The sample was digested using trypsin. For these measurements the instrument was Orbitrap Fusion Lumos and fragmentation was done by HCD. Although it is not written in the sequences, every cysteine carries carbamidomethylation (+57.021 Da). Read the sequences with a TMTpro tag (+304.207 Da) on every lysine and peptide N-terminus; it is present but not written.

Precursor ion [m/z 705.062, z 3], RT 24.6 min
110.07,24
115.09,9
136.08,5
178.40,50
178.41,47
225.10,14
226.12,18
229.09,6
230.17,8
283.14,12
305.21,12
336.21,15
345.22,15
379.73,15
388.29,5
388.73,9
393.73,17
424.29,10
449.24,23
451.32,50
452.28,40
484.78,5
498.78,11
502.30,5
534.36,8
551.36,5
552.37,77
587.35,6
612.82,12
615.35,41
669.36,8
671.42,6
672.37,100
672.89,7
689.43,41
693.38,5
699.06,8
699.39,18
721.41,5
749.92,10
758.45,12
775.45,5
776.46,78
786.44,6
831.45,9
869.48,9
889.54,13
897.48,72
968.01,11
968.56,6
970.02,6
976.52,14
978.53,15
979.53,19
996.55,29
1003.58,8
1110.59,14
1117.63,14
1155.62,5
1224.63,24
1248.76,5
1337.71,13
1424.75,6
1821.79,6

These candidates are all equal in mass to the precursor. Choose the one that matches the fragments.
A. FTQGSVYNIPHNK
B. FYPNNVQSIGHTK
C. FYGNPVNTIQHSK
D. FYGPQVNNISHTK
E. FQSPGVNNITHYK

Chosen: D (FYGPQVNNISHTK).

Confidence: firm
Identified fragments: 451.32 is y1; 552.37 is y2; 689.43 is y3; 345.22 is y3^2; 776.46 is y4; 388.73 is y4^2; 889.54 is y5; 1003.58 is y6; 502.30 is y6^2; 1117.63 is y7; 721.41 is y10^2; 749.92 is y11^2; 831.45 is y12^2; 452.28 is b1; 615.35 is b2; 672.37 is b3; 897.48 is b5; 996.55 is b6; 1110.59 is b7; 1224.63 is b8; 1337.71 is b9; 1424.75 is b10; 534.36 is y2-18; 671.42 is y3-18; 336.21 is y3-18^2; 758.45 is y4-18; 379.73 is y4-18^2; 979.53 is b6-17; 424.29 is a1; 587.35 is a2; 869.48 is a5; 968.56 is a6; 699.06 is precursor-18^3; 699.39 is precursor-17^3; 225.10 is SH internal; 226.12 is PQ internal; 229.09 is NN internal; 283.14 is GPQ internal; 110.07 is immonium H; 136.08 is immonium Y; 305.21 is cleaved tag